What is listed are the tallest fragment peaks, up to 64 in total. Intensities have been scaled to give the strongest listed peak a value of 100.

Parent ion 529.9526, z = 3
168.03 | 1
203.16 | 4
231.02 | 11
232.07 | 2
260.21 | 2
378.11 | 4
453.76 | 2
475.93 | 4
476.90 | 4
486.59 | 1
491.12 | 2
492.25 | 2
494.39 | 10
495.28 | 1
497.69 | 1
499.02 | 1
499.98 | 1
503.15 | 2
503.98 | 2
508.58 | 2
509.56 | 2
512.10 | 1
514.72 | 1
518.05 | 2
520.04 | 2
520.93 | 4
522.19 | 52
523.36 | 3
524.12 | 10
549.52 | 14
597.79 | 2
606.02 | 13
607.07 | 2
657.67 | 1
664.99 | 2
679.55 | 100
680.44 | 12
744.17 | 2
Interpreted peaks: y(11)++ (679.55) | y(9)++ (549.52) | y(10)++ (606.02) | b(2) (231.02) | precursor-H2O+++ (524.12) | b(3) (378.11) | y(8)++ (475.93) | a(2) (203.16) | b(4) (491.12) | y(12)++ (744.17)
Best hit: TEFIFPVHDIEIK - very strong, 99%
Mods: none
Elemental formula: C76H114N16O21
Precursor mass error: +1.0 ppm
Matched intensity: 58%
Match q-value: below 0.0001
Source protein: Amidotransferase (B2M23_09865, A0AAC9QU28)
Species: Eubacterium limosum
Order taken from the database: P6-K13

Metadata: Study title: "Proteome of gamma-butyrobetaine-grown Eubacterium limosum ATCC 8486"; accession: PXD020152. Organism: Eubacterium limosum. The sample: strain: ATCC 8486; genome: CP019962.1; material: cells; treatment: gamma-butyrobetaine as growth substrate; dose: 50 mM; medium: defined anaerobic low salt medium. Protease: trypsin. Spectra from Orbitrap Fusion. Fragment m/z values are accurate only to about 0.5.